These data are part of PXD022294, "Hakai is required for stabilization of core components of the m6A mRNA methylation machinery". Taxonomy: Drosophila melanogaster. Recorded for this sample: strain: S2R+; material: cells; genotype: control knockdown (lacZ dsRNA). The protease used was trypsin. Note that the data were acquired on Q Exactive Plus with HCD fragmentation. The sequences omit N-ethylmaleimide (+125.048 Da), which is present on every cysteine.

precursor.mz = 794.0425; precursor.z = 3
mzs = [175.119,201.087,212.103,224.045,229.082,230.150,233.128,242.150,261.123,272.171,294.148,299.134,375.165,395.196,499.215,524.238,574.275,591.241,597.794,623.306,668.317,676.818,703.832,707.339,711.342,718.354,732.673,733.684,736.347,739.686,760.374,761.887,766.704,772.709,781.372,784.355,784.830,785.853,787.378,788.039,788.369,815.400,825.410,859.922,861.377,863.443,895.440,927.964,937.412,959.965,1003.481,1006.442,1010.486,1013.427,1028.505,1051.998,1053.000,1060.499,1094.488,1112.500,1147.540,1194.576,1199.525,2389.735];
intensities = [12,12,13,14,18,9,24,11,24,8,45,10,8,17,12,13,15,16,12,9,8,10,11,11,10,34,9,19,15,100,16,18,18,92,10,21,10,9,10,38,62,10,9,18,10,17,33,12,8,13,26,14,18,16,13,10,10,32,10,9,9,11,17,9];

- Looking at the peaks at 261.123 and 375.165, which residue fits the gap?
  It works out to 114.042, which fits asparagine (N) (residue mass 114.043).

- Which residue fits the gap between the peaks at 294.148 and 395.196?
  The step is 101.048; threonine (T) has residue mass 101.048 and matches it.

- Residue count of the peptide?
  Length: 22 residues.

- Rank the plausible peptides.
  YPNSEAAQLATSHTQSAVETM(+15.99)K
Certainty: 99%
Next best: none

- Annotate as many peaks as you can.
  294.148 = y2; 395.196 = y3; 524.238 = y4; 623.306 = y5; 781.372 = y7; 1010.486 = y9; 1147.540 = y10; 574.275 = y10^2; 668.317 = y12^2; 703.832 = y13^2; 760.374 = y14^2; 859.922 = y16^2; 895.440 = y17^2; 959.965 = y18^2; 1003.481 = y19^2; 1060.499 = y20^2; 707.339 = y20^3; 739.686 = y21^3; 261.123 = b2; 375.165 = b3; 591.241 = b5; 861.377 = b8; 736.347 = b14^2; 230.150 = y2-CH4SO; 815.400 = y15-H2O^2; 863.443 = y17-CH4SO^2; 927.964 = y18-CH4SO^2; 1028.505 = y20-CH4SO^2; 676.818 = b13-H2O^2; 233.128 = a2; 772.709 = p-CH4SO^3; 788.039 = p-H2O^3; 788.369 = p-NH3^3; 201.087 = int. EA; 212.103 = int. PN; 242.150 = int. QL; 299.134 = int. PNS; 499.215 = int. PNSEA